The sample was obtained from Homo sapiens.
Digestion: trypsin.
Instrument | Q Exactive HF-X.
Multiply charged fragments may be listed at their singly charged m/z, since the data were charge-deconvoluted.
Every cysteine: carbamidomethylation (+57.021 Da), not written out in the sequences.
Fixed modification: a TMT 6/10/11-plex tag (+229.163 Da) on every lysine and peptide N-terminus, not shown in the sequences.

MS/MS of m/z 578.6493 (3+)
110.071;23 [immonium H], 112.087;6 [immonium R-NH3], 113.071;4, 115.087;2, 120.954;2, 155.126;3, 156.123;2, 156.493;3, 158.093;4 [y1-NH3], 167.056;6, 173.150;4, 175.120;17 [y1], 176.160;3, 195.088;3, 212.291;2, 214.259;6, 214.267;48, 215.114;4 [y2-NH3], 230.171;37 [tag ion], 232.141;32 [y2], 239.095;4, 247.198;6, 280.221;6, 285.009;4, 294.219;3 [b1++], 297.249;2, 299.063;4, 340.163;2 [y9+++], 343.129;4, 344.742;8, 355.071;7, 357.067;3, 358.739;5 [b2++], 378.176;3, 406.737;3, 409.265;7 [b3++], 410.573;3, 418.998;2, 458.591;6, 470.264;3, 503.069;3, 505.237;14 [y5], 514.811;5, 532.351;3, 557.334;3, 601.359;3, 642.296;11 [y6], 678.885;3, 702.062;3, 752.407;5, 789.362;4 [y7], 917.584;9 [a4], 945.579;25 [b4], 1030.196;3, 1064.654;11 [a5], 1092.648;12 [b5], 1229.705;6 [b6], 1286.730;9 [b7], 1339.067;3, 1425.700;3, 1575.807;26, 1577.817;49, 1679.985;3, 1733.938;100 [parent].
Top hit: KETQFHGSEGR [near certain, 99%]
Error: -0.1 ppm | Intensity explained: 56% | Backbone bonds with an ion: 9 of 10 | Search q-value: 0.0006 | Source protein: Elongator complex protein 1 (ELP1, O95163) | Protein positions: 166-176 | Order taken from the database: S8-E9